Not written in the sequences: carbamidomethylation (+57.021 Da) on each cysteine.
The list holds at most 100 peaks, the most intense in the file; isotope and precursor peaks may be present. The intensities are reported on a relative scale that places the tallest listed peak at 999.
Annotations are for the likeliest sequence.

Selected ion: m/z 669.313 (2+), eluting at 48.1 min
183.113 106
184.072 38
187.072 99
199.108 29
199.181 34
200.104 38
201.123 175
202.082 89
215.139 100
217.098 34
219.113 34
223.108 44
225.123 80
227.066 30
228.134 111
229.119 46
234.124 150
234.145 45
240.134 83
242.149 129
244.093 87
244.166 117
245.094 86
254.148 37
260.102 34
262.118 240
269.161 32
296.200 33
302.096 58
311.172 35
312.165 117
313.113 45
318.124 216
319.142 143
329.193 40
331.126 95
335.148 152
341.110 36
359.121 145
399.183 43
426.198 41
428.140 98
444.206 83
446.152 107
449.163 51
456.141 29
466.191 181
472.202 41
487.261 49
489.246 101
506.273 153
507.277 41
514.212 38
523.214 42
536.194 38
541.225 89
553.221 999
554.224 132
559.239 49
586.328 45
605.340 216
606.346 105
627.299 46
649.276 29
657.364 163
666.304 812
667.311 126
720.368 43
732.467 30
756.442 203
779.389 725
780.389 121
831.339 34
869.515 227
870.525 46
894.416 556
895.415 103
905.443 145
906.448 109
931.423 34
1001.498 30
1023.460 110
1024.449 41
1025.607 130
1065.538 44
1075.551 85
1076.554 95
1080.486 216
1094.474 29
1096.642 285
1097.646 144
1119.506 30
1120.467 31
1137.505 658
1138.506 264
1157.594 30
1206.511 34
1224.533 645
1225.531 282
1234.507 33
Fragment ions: 335.15 -> y2, 466.19 -> y3, 553.22 -> y4, 666.30 -> y5, 779.39 -> y6, 894.42 -> y7, 1023.46 -> y8, 1080.49 -> y9, 1137.51 -> y10, 1224.53 -> y11, 201.12 -> b2, 444.21 -> b5, 559.24 -> b6, 318.12 -> y2-17, 449.16 -> y3-17, 536.19 -> y4-17, 649.28 -> y5-17, 1120.47 -> y10-17, 1206.51 -> y11-18, 183.11 -> b2-18, 240.13 -> b3-18, 426.20 -> b5-18, 541.23 -> b6-18, 184.07 -> internal-SGG-18, 187.07 -> internal-GE, 202.08 -> internal-SGG, 229.12 -> internal-DL, 244.09 -> internal-GGE, 302.10 -> internal-GED, 331.13 -> internal-SGGE, 359.12 -> internal-GGED, 554.22 -> y4+i, 667.31 -> y5+i, 780.39 -> y6+i, 895.42 -> y7+i, 1138.51 -> y10+i, 1225.53 -> y11+i
Ranked matches:
- LSGGEDLLSMCR: 0.99
Modifications: only the fixed ones | Molecular formula: C53H92N16O20S2 | Monoisotopic mass: 1336.6115 Da | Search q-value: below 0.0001 | From protein: Pumilio-repeat, RNA-binding protein (LMXM_11_0470, E9ANJ3) | Protein positions: 572-583

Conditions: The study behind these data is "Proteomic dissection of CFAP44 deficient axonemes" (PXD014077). Sample species: Leishmania mexicana MHOM/GT/2001/U1103. Enzyme used for proteolysis: trypsin. Fragmentation by HCD; spectra measured on Q Exactive.